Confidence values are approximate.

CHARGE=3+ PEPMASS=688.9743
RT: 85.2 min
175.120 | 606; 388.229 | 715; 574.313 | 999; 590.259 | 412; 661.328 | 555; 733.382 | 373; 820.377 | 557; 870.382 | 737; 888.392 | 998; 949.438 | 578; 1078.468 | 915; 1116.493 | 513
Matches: {"SLHGAYGDSVEEMDWGVGR": 0.90}
Modified residues: none
Chemical formula: C88H129N25O31S
Calculated monoisotopic mass: 2063.9007 Da
Bonds covered: 7 of 18
From protein: Steryl-sulfatase (Sts, P50427)
Location: 311-329
Organism: Mus musculus
Order not shown by the fragments: S1-S9, M13-D14, G16-G18
Peaks accounted for:
175.120 | 606 y1; 388.229 | 715 y4; 574.313 | 999 y5; 590.259 | 412 unassigned; 661.328 | 555 unassigned; 733.382 | 373 unassigned; 820.377 | 557 y7; 870.382 | 737 b9-H2O; 888.392 | 998 b9; 949.438 | 578 y8; 1078.468 | 915 y9; 1116.493 | 513 b11

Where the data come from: The sample was sourced from Mus musculus. Peptides were generated by digestion with trypsin. Instrument = Orbitrap Exploris 480; fragmentation = HCD.